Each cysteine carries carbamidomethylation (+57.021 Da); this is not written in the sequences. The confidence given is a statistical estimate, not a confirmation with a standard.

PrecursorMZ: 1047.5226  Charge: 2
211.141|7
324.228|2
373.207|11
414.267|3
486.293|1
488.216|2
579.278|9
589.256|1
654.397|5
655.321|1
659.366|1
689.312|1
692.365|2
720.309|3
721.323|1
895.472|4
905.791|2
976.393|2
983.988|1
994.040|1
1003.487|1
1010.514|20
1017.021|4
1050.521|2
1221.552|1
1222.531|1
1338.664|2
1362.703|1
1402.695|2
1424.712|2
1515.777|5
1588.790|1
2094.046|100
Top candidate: not identified
Measured neutral mass: 2093.031 Da

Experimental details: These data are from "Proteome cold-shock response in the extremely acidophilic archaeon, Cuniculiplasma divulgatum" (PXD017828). The analysed material came from Cuniculiplasma divulgatum. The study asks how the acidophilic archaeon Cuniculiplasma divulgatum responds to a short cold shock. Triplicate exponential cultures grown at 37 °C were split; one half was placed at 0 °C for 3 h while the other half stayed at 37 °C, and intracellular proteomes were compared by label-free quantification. Proteolysis was carried out with trypsin.